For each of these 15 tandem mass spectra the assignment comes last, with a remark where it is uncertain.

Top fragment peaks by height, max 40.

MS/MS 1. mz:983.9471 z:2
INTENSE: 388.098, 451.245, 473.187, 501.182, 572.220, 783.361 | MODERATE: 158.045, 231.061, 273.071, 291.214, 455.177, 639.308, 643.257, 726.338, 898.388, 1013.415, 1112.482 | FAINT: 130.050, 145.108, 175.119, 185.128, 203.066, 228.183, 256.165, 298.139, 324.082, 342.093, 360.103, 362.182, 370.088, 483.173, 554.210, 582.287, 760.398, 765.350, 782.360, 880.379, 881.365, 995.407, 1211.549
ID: none found
Observed mass: 1965.880 Da

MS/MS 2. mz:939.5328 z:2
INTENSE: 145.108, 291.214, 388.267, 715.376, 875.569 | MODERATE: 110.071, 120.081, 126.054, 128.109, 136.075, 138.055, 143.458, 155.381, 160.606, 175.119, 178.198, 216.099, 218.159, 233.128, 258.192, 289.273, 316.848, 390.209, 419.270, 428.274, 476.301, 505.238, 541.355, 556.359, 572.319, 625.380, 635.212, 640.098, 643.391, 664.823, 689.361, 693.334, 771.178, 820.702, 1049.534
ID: [iTRAQ4plex]-ILNASYNEISQIPK[iTRAQ4plex]
Certainty: 85%
Mods: an iTRAQ 4-plex tag on the N-terminus and an iTRAQ 4-plex tag on K14
Chemical formula: C79[13C]6H140N20[15N]2O25
Intensity explained: 31%
Bonds covered: 6 of 13
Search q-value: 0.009
Protein match: Leucine-rich repeat and death domain-containing protein 1 (Lrrd1, Q8C0R9)
Observed mass: 1877.051 Da
Peak annotations: imm Y 136.075; tag ion 145.108; b1 258.192; y1 291.214; y2 388.267; b4 556.359; b5-H2O 625.380; b5 643.391; b8 1049.534

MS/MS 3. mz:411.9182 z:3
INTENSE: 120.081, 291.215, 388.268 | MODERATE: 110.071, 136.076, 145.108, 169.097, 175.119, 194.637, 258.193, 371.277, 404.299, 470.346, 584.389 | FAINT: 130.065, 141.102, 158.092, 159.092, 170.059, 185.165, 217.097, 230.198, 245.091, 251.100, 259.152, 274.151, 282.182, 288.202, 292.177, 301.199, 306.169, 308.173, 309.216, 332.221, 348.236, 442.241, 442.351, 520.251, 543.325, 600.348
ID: [iTRAQ4plex]-LLVNFDPK[iTRAQ4plex]
Certainty: 80%
Observed mass: 1232.733 Da
Peak annotations: imm F 120.081; tag ion 145.108; y2(2+) 194.637; a1 230.198; b1 258.193; y1 291.215; b2 371.277; y2 388.268; a3 442.351; b3 470.346; b4 584.389

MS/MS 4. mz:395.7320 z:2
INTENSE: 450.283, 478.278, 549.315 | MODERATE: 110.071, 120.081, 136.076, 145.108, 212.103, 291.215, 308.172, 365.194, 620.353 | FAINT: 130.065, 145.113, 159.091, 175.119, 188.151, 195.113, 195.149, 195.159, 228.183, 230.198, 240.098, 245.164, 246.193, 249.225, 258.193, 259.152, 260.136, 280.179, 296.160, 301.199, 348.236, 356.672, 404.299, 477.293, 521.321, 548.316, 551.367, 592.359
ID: no peptide assigned
Observed mass: 789.449 Da

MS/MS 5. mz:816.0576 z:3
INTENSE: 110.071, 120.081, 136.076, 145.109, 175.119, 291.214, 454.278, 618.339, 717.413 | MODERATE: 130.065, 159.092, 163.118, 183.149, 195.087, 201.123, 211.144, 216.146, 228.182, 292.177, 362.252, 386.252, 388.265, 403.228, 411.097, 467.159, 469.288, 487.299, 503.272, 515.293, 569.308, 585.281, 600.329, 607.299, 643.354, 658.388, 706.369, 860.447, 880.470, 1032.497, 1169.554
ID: [iTRAQ4plex]-THSVNPDDRFC[Carbamidomethyl]LSSPTEALR
Certainty: 40%
Observed mass: 2445.151 Da
Peak annotations: imm H 110.071; imm F 120.081; tag ion 145.109; y1 175.119; b4 569.308; y8 860.447; y18(2+) 1032.497

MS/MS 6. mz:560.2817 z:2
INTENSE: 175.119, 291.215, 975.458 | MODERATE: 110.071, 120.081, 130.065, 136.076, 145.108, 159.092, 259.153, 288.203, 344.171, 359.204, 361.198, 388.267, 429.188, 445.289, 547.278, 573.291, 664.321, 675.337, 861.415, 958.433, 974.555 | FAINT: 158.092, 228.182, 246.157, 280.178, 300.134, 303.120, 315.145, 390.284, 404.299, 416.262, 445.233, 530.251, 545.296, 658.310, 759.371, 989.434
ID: unidentified
Observed mass: 1118.549 Da

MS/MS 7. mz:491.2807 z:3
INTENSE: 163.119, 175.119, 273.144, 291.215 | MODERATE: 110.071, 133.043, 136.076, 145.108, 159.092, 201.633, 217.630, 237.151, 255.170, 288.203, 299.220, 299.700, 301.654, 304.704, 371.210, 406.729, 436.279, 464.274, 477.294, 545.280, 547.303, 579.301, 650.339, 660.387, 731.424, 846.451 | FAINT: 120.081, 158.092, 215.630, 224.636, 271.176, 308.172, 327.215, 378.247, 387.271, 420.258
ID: [iTRAQ4plex]-ASGANGGLRAARAR
Certainty: 70%
Observed mass: 1470.820 Da
Peak annotations: tag ion 145.108; y1-NH3 158.092; y1 175.119; y3(2+) 201.633; y4(2+) 237.151; b5 545.280

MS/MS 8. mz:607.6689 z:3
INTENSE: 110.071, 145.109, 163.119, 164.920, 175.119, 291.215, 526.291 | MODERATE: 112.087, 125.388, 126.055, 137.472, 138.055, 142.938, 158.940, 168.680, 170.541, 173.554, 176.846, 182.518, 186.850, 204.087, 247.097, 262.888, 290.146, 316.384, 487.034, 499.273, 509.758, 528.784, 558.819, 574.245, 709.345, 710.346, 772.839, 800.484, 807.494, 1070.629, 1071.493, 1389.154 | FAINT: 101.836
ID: none found
Observed mass: 1819.985 Da

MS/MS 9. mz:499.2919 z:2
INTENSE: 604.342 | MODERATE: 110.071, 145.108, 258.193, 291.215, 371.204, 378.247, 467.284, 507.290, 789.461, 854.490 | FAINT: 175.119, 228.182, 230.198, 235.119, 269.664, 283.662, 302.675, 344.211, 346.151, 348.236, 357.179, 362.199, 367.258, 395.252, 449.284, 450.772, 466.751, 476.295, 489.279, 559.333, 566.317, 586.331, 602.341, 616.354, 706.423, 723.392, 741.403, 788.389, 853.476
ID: [iTRAQ4plex]-HGARVSAR
Certainty: 30%
Observed mass: 996.569 Da
Peak annotations: imm H 110.071; tag ion 145.108; y1 175.119; b4(2+) 283.662; b4 566.317

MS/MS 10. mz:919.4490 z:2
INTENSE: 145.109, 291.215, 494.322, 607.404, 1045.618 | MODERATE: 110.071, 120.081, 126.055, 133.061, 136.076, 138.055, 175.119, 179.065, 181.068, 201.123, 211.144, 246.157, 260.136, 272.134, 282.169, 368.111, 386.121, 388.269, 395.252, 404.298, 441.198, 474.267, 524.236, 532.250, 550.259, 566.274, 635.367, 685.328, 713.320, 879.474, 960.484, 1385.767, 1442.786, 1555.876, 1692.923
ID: unassigned
Observed mass: 1836.883 Da

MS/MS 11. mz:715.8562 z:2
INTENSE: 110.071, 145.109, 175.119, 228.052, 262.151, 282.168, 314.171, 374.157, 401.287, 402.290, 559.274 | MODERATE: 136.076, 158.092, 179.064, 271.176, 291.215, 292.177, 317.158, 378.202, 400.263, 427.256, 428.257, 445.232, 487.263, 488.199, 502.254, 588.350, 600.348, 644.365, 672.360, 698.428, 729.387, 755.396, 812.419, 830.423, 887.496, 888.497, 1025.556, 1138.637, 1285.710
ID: unknown
Observed mass: 1429.698 Da

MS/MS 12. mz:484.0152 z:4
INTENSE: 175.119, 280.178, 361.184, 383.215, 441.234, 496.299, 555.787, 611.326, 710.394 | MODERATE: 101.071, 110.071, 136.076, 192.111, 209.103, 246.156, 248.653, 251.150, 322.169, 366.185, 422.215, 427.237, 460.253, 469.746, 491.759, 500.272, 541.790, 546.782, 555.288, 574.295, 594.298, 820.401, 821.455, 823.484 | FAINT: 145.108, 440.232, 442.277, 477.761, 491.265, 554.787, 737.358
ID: none found
Observed mass: 1932.032 Da

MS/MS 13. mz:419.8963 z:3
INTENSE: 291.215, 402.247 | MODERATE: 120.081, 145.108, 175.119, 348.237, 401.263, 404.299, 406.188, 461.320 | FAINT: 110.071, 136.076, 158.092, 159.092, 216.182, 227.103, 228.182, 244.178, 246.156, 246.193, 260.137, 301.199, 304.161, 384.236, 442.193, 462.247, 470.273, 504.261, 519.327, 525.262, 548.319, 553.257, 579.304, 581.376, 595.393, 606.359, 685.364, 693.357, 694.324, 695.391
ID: [iTRAQ4plex]-TC[Carbamidomethyl]FVSDLK[iTRAQ4plex]
Certainty: 95%
Mods: an iTRAQ 4-plex tag on the N-terminus, carbamidomethylation on C2 and an iTRAQ 4-plex tag on K8
Chemical formula: C50[13C]6H92N12[15N]2O16S
Intensity explained: 35%
Bonds covered: 7 of 7
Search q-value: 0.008
Protein match: Actin-related protein 10 (Actr10, Q9QZB7)
Observed mass: 1256.667 Da
Peak annotations: imm F 120.081; tag ion 145.108; b1 246.156; y1 291.215; y2 404.299; b2 406.188; y3 519.327; a3 525.262; b3 553.257; y4 606.359

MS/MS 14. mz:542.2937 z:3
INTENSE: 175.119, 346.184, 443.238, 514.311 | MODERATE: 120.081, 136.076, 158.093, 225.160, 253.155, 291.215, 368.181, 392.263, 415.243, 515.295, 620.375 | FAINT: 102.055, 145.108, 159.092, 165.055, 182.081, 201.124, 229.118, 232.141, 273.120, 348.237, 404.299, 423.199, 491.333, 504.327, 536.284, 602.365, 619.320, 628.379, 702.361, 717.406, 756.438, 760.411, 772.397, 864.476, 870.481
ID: [iTRAQ4plex]-IGEQAEAMFGVGK[iTRAQ4plex]
Certainty: 50%
Observed mass: 1623.859 Da
Peak annotations: imm E 102.055; imm F 120.081; tag ion 145.108; y1 291.215; y2 348.237; y4 504.327; precursor-H2O(3+) 536.284; b6 772.397

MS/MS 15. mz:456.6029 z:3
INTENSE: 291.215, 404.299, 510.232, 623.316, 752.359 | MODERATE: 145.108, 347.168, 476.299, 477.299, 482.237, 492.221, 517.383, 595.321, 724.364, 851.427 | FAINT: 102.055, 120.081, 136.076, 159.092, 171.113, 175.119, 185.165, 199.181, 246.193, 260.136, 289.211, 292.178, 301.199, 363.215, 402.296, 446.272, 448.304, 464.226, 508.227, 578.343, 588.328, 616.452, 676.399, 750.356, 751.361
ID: unidentified
Observed mass: 1366.787 Da

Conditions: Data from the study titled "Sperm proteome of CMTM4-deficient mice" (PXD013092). The sample was obtained from Mus musculus. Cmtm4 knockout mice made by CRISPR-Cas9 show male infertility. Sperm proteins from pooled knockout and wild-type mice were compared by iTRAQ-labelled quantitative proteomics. Sample details: material: sperm; itraq mix: Cmtm4 knockout and wild type. Proteins were subjected to digestion with trypsin. Note that the instrument was Q Exactive.